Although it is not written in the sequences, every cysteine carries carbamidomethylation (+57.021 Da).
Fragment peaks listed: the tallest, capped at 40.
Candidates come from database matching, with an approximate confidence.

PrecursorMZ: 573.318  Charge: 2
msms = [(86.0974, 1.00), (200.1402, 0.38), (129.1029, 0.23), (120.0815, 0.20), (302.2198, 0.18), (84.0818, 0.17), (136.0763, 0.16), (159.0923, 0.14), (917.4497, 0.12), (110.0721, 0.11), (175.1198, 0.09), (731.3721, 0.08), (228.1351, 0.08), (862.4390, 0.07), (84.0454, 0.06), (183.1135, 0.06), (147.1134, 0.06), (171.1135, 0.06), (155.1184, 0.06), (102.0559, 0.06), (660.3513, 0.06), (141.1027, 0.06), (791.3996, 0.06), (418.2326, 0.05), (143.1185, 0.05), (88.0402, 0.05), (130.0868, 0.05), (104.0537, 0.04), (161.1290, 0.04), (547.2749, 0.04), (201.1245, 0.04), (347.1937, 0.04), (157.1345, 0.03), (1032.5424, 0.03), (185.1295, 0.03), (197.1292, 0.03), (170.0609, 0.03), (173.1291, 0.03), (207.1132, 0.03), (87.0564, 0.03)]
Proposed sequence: IGIAMIEAAEK, 99%
PTMs: none; Formula: C50H88N12O16S; Calculated mass: 1144.6162 Da; Share of listed intensity explained: 49%; Bonds covered: 8 of 10; Source protein: cysteine synthase (BIY37_10090, A0A1V6LYC0); Position in protein: 48-58; Organism: Candidatus Brocadia; Observed mass: 1144.621 Da; Residues whose order the peaks leave open: M5-I6, A9-E10
Fragment annotation: 84.0454 immonium E-H2O; 84.0818 immonium K-NH3; 86.0974 immonium L/I; 102.0559 immonium E; 104.0537 immonium M; 129.1029 y1-H2O; 130.0868 y1-NH3; 143.1185 a2; 147.1134 y1; 171.1135 b2; 347.1937 y3; 418.2326 y4; 547.2749 y5; 791.3996 y7; 862.4390 y8; 1032.5424 y10

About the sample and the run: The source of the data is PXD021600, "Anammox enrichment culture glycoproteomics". The study covers Candidatus Kuenenia stuttgartensis and Candidatus Brocadia sapporoensis. The sample: material: enrichment culture biomass. The enzyme used for digestion was trypsin. Fragment spectra were generated by HCD and measured on Q Exactive.